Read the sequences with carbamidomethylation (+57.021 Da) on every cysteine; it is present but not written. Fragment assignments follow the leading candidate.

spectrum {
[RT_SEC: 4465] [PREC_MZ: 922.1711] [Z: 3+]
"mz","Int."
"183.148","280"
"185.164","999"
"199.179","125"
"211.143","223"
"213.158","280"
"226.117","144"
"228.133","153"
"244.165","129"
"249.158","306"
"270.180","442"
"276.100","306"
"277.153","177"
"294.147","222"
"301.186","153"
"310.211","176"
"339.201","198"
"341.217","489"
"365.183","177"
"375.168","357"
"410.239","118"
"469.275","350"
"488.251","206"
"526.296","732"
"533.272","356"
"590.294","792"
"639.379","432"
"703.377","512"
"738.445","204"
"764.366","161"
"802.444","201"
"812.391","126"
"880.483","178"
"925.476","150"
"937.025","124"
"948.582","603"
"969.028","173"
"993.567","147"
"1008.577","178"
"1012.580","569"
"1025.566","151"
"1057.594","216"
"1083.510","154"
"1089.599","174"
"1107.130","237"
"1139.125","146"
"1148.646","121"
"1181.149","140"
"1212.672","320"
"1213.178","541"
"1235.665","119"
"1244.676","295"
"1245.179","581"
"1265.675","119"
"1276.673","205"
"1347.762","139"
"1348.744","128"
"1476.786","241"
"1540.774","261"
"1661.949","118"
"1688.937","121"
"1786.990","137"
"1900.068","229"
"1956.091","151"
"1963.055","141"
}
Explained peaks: 183.148 = LP-CO internal; 185.164 = a2; 211.143 = LP internal; 213.158 = b2; 226.117 = GPA internal; 228.133 = VQ internal; 249.158 = YL-CO internal; 270.180 = b3; 276.100 = GAM(ox) internal; 277.153 = YL internal; 294.147 = y2; 301.186 = y3-CH4SO; 310.211 = PLV internal; 339.201 = LGPA internal; 341.217 = b4; 365.183 = y3; 375.168 = M(ox)VQ internal; 469.275 = y5-CH4SO; 488.251 = b5; 526.296 = y6-CH4SO; 533.272 = y5; 590.294 = y6; 639.379 = y7-CH4SO; 703.377 = y7; 738.445 = y8-CH4SO; 802.444 = y8; 937.025 = y17-CH4SO 2+; 948.582 = y10-CH4SO; 969.028 = y17 2+; 993.567 = y18-CH4SO 2+; 1012.580 = y10; 1025.566 = y18 2+; 1057.594 = y19-CH4SO 2+; 1089.599 = y19 2+; 1107.130 = y20-CH4SO 2+; 1139.125 = y20 2+; 1244.676 = y23-CH4SO 2+; 1245.179 = y23-CH4SO 2+ isotope; 1276.673 = y23 2+; 1476.786 = b13; 1688.937 = b15-CH4SO; 1963.055 = b17
Candidate: IVGAM(ox)VQIITYRDYLPLVLGPAAM(ox)K - almost certain
Modifications: oxidation on M5 and oxidation on M24
Elemental formula: C127H210N30O34S2
Monoisotopic mass: 2763.5067 Da
Error: -5.5 ppm
Matched intensity: 77%
Protein's organism: Mus musculus
Precursor neutral mass: 2763.491 Da
Order not shown by the fragments: I1-V2, I9-D13, Y14-L15, P16-L17, P21-A22, M24-K25

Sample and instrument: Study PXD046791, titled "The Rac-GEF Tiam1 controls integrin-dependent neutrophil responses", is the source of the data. Species sampled: Mus musculus. Conditions of this sample: material: neutrophils; treatment: fMLP; bait GST-Rac1-G15A; extract: GST-Rac1-G15A pull-down, high-pH reversed-phase fractions. Enzymatic digestion was performed using trypsin. These are HCD spectra acquired on Orbitrap Fusion Lumos.